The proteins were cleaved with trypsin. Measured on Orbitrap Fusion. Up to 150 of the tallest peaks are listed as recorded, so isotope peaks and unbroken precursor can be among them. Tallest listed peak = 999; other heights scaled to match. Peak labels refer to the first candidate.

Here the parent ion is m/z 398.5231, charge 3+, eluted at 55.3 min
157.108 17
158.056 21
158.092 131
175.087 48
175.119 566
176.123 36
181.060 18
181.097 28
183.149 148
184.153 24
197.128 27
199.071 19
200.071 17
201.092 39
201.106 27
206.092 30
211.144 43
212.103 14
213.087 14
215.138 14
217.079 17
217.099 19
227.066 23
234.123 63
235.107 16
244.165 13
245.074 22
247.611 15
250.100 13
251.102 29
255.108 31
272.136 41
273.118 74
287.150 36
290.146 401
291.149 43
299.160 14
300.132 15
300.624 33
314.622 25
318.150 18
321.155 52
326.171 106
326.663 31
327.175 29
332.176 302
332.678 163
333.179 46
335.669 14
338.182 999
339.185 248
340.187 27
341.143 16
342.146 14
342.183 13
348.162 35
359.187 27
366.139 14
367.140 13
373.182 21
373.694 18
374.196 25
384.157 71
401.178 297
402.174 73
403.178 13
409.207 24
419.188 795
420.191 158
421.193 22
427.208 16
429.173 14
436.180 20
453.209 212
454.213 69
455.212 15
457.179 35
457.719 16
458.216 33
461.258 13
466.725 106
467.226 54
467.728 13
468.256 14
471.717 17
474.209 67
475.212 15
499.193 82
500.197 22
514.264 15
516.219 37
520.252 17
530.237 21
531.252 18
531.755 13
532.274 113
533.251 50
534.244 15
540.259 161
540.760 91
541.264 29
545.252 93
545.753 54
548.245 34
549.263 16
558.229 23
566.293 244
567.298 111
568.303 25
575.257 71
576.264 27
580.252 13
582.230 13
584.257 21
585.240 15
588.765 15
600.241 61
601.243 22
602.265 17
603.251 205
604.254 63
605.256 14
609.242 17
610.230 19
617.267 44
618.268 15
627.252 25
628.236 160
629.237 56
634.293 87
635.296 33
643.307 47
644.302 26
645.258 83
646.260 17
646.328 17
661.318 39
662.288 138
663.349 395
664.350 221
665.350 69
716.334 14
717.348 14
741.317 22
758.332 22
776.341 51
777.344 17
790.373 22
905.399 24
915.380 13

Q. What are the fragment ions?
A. 419.19 y3+; 175.12 y1+; 290.15 y2+; 401.18 y3-H2O+; 540.26 y8++; 420.19 y3+ M+1; 662.29 b5+; 158.09 y1-NH3+; 532.27 y4+; 466.73 y7++; 540.76 y8++ M+1; 634.29 a5+; 645.26 b5-NH3+; 273.12 y2-NH3+; 234.12 a2+; 467.23 y7++ M+1; 776.34 y6+; 533.25 b4+; 643.31 y5-H2O+; 291.15 y2+ M+1; 272.14 y2-H2O+; 201.09 y3-H2O++; 661.32 y5+; 516.22 b4-NH3+; 176.12 y1+ M+1; 548.25 int. FRDE; 458.22 y7-NH3++; 635.30 a5+ M+1; 541.26 y8++ M+2; 758.33 y6-H2O+; 421.19 y3+ M+2; 531.25 y8-H2O++; 777.34 y6+ M+1; 157.11 y1-H2O+; 646.26 b5-NH3+ M+1; 457.72 y7-H2O++; 514.26 y4-H2O+; 531.76 y8-H2O++ M+1; 467.73 y7++ M+2

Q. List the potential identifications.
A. NFRDEIEDR, 0.99

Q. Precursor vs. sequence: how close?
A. The calculated value is m/z 398.5230, and the resulting error is +0.2 ppm.

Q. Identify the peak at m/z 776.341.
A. The ion y6+ gives the peak at m/z 776.341; it corresponds to the last 6 residues (DEIEDR), charge 1+.

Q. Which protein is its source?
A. NADH-quinone oxidoreductase subunit F (nuoF, Q5LPS2, Ruegeria pomeroyi), residues 409 to 417.

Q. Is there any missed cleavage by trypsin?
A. 1 skipped, after R3.